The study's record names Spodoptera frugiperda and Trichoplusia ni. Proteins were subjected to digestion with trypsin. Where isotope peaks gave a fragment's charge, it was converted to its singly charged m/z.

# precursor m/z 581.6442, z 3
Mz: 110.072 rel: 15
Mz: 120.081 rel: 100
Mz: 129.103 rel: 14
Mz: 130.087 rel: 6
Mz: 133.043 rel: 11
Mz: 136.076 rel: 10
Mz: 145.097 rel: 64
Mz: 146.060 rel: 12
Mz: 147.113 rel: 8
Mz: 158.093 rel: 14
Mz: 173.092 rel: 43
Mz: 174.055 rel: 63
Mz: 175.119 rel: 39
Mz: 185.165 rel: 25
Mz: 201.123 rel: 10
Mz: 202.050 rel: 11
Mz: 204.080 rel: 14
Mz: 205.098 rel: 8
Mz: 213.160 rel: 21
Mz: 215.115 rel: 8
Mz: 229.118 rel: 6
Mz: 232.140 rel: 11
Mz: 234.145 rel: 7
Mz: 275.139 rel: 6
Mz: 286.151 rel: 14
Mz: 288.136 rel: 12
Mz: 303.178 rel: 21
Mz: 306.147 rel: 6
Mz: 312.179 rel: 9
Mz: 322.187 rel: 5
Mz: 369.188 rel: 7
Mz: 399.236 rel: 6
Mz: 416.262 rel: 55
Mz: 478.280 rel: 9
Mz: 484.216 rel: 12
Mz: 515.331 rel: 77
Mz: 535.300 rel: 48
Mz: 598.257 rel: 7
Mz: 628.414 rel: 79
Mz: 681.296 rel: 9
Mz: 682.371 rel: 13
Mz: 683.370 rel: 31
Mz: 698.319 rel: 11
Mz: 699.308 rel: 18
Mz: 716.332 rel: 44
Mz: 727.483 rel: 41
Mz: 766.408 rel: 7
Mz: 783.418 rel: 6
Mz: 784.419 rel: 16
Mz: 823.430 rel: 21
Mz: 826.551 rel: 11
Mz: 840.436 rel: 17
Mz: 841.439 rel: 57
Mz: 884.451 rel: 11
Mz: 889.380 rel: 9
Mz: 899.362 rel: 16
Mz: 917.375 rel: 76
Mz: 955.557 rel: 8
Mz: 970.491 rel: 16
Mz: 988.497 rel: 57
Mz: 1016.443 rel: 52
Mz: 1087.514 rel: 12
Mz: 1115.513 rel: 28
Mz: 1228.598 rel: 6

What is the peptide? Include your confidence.
RPDDNTW(diox)VVLVIAGR - 0.90

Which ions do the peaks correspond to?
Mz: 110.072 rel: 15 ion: none
Mz: 120.081 rel: 100 ion: none
Mz: 129.103 rel: 14 ion: none
Mz: 130.087 rel: 6 ion: none
Mz: 133.043 rel: 11 ion: none
Mz: 136.076 rel: 10 ion: none
Mz: 145.097 rel: 64 ion: none
Mz: 146.060 rel: 12 ion: none
Mz: 147.113 rel: 8 ion: none
Mz: 158.093 rel: 14 ion: y1-NH3
Mz: 173.092 rel: 43 ion: none
Mz: 174.055 rel: 63 ion: none
Mz: 175.119 rel: 39 ion: y1
Mz: 185.165 rel: 25 ion: internal VL-CO
Mz: 201.123 rel: 10 ion: none
Mz: 202.050 rel: 11 ion: none
Mz: 204.080 rel: 14 ion: none
Mz: 205.098 rel: 8 ion: none
Mz: 213.160 rel: 21 ion: internal VL
Mz: 215.115 rel: 8 ion: y2-NH3
Mz: 229.118 rel: 6 ion: none
Mz: 232.140 rel: 11 ion: y2
Mz: 234.145 rel: 7 ion: none
Mz: 275.139 rel: 6 ion: none
Mz: 286.151 rel: 14 ion: y3-NH3
Mz: 288.136 rel: 12 ion: none
Mz: 303.178 rel: 21 ion: y3
Mz: 306.147 rel: 6 ion: none
Mz: 312.179 rel: 9 ion: none
Mz: 322.187 rel: 5 ion: none
Mz: 369.188 rel: 7 ion: b3
Mz: 399.236 rel: 6 ion: y4-NH3
Mz: 416.262 rel: 55 ion: y4
Mz: 478.280 rel: 9 ion: none
Mz: 484.216 rel: 12 ion: b4
Mz: 515.331 rel: 77 ion: y5
Mz: 535.300 rel: 48 ion: none
Mz: 598.257 rel: 7 ion: b5
Mz: 628.414 rel: 79 ion: y6
Mz: 681.296 rel: 9 ion: b6-H2O
Mz: 682.371 rel: 13 ion: none
Mz: 683.370 rel: 31 ion: none
Mz: 698.319 rel: 11 ion: none
Mz: 699.308 rel: 18 ion: b6
Mz: 716.332 rel: 44 ion: none
Mz: 727.483 rel: 41 ion: y7
Mz: 766.408 rel: 7 ion: none
Mz: 783.418 rel: 6 ion: none
Mz: 784.419 rel: 16 ion: none
Mz: 823.430 rel: 21 ion: none
Mz: 826.551 rel: 11 ion: y8
Mz: 840.436 rel: 17 ion: none
Mz: 841.439 rel: 57 ion: none
Mz: 884.451 rel: 11 ion: none
Mz: 889.380 rel: 9 ion: a7
Mz: 899.362 rel: 16 ion: b7-H2O
Mz: 917.375 rel: 76 ion: b7
Mz: 955.557 rel: 8 ion: none
Mz: 970.491 rel: 16 ion: none
Mz: 988.497 rel: 57 ion: none
Mz: 1016.443 rel: 52 ion: b8
Mz: 1087.514 rel: 12 ion: a9
Mz: 1115.513 rel: 28 ion: b9
Mz: 1228.598 rel: 6 ion: b10

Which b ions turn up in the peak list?
b3, b4, b5, b6, b7, b8, b9 and b10.

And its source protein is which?
SFRICE_015520 (SFRICE_015520, A0A2H1WMD7, Spodoptera frugiperda), residues 565 to 579 (shared; other genes: 1).

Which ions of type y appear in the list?
y1, y2, y3, y4, y5, y6, y7 and y8.

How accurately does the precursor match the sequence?
Calc. m/z 581.6443, error -0.2 ppm.